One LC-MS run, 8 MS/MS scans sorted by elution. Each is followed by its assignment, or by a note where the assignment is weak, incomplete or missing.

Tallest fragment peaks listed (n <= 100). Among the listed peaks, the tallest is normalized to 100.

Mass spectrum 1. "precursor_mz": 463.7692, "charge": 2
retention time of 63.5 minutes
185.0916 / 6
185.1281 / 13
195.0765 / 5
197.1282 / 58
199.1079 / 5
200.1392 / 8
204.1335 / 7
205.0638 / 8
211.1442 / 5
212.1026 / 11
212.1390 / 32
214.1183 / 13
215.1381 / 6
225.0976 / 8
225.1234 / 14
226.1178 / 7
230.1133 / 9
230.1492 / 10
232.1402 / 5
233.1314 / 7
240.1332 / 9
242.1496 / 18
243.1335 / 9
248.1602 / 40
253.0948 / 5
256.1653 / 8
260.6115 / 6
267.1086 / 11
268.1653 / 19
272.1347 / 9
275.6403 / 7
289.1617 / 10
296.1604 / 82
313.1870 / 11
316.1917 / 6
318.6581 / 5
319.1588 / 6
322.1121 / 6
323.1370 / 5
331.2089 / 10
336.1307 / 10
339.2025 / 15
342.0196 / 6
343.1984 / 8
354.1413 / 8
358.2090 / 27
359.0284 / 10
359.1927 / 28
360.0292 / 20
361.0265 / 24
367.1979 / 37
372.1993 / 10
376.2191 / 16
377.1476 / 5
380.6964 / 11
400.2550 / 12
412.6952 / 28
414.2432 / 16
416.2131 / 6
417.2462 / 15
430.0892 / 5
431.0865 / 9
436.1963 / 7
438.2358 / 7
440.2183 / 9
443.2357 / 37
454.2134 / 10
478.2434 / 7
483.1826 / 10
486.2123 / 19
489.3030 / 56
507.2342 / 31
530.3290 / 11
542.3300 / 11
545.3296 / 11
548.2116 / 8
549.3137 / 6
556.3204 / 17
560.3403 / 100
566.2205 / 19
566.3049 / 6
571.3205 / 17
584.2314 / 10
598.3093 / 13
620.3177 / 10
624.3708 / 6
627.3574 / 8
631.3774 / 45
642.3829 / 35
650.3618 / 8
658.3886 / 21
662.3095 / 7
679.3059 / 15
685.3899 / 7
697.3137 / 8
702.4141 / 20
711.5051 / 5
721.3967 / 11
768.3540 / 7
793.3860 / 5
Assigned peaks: 248.1602 [y2 +TK], 376.2191 [y3 +Q], 489.3030 [y4 +L], 560.3403 [y5 +A], 631.3774 [y6 +A], 316.1917 [y6(2+)], 702.4141 [y7 +A], 225.1234 [b2 +(pyro)-EI], 296.1604 [b3 +A], 367.1979 [b4 +A], 438.2358 [b5 +A], 230.1492 [y2-H2O], 358.2090 [y3-H2O], 359.1927 [y3-NH3], 542.3300 [y5-H2O], 685.3899 [y7-NH3], 343.1984 [y7-NH3(2+)], 197.1282 [a2], 268.1653 [a3], 339.2025 [a4], 214.1183 [AAA internal], 256.1653 [IAA internal], 313.1870 [ALQ internal]
Proposed sequence: (pyro)-EIAAALQTK [more likely than not]

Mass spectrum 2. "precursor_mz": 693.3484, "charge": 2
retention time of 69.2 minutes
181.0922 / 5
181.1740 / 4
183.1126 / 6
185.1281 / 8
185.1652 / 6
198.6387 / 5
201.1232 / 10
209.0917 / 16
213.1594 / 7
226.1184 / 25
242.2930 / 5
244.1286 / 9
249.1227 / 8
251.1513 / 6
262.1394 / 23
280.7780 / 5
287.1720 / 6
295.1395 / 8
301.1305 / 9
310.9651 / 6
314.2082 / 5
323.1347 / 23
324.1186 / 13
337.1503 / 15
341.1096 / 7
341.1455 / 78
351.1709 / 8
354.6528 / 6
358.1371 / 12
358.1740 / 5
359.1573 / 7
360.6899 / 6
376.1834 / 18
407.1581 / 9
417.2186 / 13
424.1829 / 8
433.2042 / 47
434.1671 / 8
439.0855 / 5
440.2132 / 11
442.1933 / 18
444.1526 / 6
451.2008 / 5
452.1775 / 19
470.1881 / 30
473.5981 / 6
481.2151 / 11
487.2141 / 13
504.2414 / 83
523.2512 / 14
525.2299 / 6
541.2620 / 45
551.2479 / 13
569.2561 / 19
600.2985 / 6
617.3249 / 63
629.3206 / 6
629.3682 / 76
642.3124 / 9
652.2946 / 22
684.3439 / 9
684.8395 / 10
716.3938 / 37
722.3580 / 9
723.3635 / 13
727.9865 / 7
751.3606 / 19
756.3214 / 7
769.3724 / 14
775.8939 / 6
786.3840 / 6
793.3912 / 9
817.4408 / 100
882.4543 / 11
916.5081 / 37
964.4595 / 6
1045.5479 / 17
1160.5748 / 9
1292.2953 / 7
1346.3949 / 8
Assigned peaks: 262.1394 [y2 +DK], 376.1834 [y3 +N], 433.2042 [y4 +G], 504.2414 [y5 +A], 617.3249 [y6 +I], 716.3938 [y7 +V], 817.4408 [y8 +T], 916.5081 [y9 +V], 1045.5479 [y10 +E], 1160.5748 [y11 +D], 226.1184 [b2 +KN(-nh3)], 341.1455 [b3 +D], 470.1881 [b4 +E], 569.2561 [b5 +V], 769.3724 [b7 +TV], 882.4543 [b8 +I], 244.1286 [y2-H2O], 358.1740 [y3-H2O], 359.1573 [y3-NH3], 487.2141 [y5-NH3], 600.2985 [y6-NH3], 209.0917 [b2-NH3], 323.1347 [b3-H2O], 324.1186 [b3-NH3], 452.1775 [b4-H2O], 551.2479 [b5-H2O], 652.2946 [b6-H2O], 751.3606 [b7-H2O], 442.1933 [a4], 541.2620 [a5], 684.3439 [precursor-H2O(2+)], 684.8395 [precursor-NH3(2+)], 183.1126 [VT-H2O internal], 185.1281 [IA internal], 185.1652 [VI-CO internal], 201.1232 [VT internal], 213.1594 [VI internal], 314.2082 [TVI internal], 358.1371 [AGND internal]
Proposed sequence: KN(-nh3)DEVTVIAGNDK [more likely than not]

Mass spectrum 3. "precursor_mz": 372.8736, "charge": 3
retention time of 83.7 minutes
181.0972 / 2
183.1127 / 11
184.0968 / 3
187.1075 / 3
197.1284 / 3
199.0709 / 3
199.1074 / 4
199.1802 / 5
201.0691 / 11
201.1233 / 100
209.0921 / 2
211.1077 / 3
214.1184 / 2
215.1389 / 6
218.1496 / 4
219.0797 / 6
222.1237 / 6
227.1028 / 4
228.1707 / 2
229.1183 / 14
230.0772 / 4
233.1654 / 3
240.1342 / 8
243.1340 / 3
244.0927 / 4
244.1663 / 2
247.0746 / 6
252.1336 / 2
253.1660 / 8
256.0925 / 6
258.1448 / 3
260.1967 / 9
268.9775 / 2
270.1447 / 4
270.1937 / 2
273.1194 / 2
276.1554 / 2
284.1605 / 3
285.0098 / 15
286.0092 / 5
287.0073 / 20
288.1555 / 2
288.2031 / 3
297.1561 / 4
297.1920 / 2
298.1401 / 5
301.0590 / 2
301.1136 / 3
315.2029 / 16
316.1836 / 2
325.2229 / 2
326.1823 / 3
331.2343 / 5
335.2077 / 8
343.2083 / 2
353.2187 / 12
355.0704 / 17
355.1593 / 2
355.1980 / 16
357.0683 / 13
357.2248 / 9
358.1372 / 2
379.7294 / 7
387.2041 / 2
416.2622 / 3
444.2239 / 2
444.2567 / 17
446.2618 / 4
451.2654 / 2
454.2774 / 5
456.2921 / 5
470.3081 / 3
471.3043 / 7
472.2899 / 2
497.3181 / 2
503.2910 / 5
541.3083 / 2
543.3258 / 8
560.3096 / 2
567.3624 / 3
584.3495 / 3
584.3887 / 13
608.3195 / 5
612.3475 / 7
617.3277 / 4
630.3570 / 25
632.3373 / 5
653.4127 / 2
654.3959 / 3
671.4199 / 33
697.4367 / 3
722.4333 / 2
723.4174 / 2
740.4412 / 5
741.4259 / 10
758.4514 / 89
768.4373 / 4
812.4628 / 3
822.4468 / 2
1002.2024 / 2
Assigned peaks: 260.1967 [y2 +LK], 331.2343 [y3 +A], 446.2618 [y4 +D], 560.3096 [y6 +GG], 617.3277 [y7 +G], 240.1342 [b2 +(pyro)-EK], 353.2187 [b3 +L], 222.1237 [b2-H2O], 335.2077 [b3-H2O], 325.2229 [a3]
Proposed sequence: (pyro)-EKLFGGGDALK [less likely]

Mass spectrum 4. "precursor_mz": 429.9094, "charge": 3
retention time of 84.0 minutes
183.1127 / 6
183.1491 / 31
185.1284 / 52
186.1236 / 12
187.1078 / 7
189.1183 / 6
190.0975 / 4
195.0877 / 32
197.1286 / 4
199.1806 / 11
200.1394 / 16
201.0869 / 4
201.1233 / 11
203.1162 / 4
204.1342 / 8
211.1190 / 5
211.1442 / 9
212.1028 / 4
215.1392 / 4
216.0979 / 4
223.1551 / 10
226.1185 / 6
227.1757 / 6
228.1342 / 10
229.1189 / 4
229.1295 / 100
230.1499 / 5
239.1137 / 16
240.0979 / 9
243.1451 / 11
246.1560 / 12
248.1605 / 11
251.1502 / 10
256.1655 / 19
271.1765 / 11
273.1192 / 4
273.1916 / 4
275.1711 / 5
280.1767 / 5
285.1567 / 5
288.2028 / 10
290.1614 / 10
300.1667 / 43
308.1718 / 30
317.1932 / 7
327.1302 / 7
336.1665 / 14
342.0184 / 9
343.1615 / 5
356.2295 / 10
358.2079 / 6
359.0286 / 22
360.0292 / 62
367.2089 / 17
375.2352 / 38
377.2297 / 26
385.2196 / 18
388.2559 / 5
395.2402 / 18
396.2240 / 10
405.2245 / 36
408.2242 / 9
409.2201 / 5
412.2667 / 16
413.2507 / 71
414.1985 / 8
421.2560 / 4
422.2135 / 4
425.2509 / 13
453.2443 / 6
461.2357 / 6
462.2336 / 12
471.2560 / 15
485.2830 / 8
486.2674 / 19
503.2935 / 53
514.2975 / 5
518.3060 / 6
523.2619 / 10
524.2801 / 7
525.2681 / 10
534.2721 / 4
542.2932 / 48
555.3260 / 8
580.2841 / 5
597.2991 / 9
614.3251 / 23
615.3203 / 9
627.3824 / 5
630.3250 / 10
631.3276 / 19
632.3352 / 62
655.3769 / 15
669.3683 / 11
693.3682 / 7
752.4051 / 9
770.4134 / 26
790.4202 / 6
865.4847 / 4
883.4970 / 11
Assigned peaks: 248.1605 [y2 +TK], 385.2196 [y3 +H], 555.3260 [y5 +GI], 669.3683 [y6 +N], 770.4134 [y7 +T], 883.4970 [y8 +I], 211.1442 [b2 +PI], 405.2245 [b4 +GH], 203.1162 [b4(2+)], 518.3060 [b5 +I], 790.4202 [b8 +TNG], 230.1499 [y2-H2O], 367.2089 [y3-H2O], 752.4051 [y7-H2O], 865.4847 [y8-H2O], 183.1491 [a2], 377.2297 [a4]
Proposed sequence: PIGHITNGIHTK [highly likely]
Looks chimeric with: KNLDAIEQSIR (3+), giving 243.1451 [b2], 288.2028 [y2], 356.2295 [b3], 375.2352 [y3], 471.2560 [b4], 503.2935 [y4], 542.2932 [b5], 632.3352 [y5], 655.3769 [b6]

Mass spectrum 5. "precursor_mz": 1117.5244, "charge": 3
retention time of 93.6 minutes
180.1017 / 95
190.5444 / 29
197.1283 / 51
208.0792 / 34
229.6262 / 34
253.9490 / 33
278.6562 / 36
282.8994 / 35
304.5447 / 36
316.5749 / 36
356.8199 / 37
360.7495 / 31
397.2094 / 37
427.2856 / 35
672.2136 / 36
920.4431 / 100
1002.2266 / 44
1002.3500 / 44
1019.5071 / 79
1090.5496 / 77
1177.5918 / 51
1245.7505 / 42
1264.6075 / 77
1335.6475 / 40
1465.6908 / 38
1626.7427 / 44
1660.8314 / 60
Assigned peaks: 920.4431 [y9], 1019.5071 [y10 +V], 1090.5496 [y11 +A], 1177.5918 [y12 +S], 1264.6075 [y13 +S], 1335.6475 [y14 +A], 1660.8314 [y17 +PVE], 197.1283 [b2-CH4SO], 397.2094 [APVE internal]
Proposed sequence: LM(ox)SYDEPEREAPSPAPVEASSAVSTENGSGIR selected as M+1 [about even]

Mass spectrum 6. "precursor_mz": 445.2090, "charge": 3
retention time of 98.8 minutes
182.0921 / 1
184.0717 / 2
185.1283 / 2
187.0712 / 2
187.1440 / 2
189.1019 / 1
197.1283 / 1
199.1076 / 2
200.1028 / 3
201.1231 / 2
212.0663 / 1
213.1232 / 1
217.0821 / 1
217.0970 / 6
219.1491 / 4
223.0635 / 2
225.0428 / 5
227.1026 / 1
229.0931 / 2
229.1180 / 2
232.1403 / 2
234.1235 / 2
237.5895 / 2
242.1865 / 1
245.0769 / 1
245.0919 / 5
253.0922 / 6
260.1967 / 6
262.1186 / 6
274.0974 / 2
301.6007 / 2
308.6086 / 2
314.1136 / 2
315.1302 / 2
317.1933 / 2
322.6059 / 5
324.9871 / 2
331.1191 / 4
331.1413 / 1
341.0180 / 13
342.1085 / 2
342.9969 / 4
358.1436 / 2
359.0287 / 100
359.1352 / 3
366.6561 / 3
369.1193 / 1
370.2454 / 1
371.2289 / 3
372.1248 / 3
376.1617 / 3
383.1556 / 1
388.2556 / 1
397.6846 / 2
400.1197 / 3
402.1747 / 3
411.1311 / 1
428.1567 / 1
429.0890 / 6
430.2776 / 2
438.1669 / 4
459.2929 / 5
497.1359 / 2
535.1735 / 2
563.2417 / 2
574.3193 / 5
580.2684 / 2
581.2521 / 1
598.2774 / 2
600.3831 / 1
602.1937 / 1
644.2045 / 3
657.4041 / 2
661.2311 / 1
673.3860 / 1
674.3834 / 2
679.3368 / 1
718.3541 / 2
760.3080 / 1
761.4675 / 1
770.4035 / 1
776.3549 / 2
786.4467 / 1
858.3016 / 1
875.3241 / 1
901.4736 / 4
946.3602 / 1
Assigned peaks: no assignments
Proposed sequence: not identified

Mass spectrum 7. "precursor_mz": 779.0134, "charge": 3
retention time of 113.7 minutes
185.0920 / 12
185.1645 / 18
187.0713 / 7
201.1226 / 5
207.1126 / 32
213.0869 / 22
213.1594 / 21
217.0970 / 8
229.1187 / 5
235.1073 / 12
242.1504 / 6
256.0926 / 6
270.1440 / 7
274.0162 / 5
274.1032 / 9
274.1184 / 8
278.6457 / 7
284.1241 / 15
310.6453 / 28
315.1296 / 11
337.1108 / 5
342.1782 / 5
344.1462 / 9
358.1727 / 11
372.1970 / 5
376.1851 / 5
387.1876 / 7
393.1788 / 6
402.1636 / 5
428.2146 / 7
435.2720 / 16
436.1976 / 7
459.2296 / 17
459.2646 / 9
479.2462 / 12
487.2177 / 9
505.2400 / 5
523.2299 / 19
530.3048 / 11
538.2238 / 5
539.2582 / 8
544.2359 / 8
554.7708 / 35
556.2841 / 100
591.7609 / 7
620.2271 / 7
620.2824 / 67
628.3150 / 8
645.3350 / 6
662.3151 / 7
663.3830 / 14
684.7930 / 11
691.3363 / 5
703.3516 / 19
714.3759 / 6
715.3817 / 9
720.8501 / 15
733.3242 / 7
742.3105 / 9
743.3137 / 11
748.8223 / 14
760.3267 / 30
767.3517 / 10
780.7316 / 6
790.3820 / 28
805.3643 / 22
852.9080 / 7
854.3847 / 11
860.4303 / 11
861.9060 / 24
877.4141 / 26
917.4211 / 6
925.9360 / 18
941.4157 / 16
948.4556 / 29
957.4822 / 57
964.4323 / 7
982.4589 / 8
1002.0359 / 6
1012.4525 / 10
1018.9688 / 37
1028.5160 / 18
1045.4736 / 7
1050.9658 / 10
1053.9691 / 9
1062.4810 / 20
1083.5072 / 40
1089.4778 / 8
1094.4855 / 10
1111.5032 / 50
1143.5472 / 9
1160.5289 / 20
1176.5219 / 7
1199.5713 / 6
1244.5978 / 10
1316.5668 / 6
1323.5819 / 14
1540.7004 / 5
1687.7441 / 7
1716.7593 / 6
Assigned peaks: 436.1976 [y4], 523.2299 [y5 +S], 620.2824 [y6 +P], 310.6453 [y6(2+)], 767.3517 [y7 +F], 854.3847 [y8 +S], 941.4157 [y9 +S], 1012.4525 [y10 +A], 1050.9658 [y20(2+)], 1094.4855 [y21(2+) +S], 235.1073 [b2 +FS], 982.4589 [b9], 1111.5032 [b10 +E], 1323.5819 [b12 +PD], 372.1970 [y4-CH4SO], 459.2296 [y5-CH4SO], 556.2841 [y6-CH4SO], 278.6457 [y6-CH4SO(2+)], 703.3516 [y7-CH4SO], 790.3820 [y8-CH4SO], 877.4141 [y9-CH4SO], 948.4556 [y10-CH4SO], 1160.5289 [y12-CH4SO], 1018.9688 [y20-CH4SO(2+)], 1062.4810 [y21-CH4SO(2+)], 217.0970 [b2-H2O], 274.1184 [b3-H2O], 207.1126 [a2], 1083.5072 [a10], 256.0926 [DAS-H2O internal], 274.1032 [DAS internal], 284.1241 [GEP internal], 315.1296 [QGE internal], 337.1108 [GE(na)Q internal], 393.1788 [ASSF internal], 428.2146 [IQGE internal]
Proposed sequence: FSGEQLIQGEPDASSFPSGGM(ox)R + a sodium ion in place of a proton (+21.982 Da) (site open) [highly likely]

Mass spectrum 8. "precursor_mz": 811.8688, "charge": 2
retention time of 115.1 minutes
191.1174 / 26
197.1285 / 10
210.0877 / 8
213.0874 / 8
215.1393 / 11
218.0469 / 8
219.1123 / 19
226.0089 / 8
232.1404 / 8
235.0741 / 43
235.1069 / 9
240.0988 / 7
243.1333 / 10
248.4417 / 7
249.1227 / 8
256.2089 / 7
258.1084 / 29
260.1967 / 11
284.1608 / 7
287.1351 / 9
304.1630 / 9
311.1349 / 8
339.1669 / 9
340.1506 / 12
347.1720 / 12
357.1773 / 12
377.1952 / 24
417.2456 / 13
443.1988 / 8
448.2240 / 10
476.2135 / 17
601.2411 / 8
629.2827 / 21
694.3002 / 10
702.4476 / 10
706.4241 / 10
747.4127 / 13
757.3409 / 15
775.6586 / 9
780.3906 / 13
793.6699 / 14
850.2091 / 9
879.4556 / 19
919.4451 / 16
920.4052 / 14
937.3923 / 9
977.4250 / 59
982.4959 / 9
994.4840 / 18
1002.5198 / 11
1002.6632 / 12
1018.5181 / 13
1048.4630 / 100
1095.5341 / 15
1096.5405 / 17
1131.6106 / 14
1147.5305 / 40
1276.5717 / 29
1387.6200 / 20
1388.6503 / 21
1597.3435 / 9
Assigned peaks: 377.1952 [y3 +MAR], 629.2827 [y5 +HD], 757.3409 [y6 +Q], 920.4052 [y7 +Y], 977.4250 [y8 +G], 1048.4630 [y9 +A], 1147.5305 [y10 +V], 1276.5717 [y11 +E], 219.1123 [b2 +AF], 347.1720 [b3 +Q], 476.2135 [b4 +E], 694.3002 [y12-NH3(2+)], 191.1174 [a2], 240.0988 [QE-H2O internal], 258.1084 [QE internal], 339.1669 [QEV-H2O internal], 357.1773 [QEV internal]
Proposed sequence: AFQEVAGYQHDMAR [almost certain]

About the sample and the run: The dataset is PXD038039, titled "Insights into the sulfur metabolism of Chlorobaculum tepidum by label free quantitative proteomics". Sampled organism(s): Chlorobaculum tepidum TLS. Experimental condition: material: whole cell lysate; time: 20 hours post incubation. enzyme=trypsin. Dissociation method: HCD.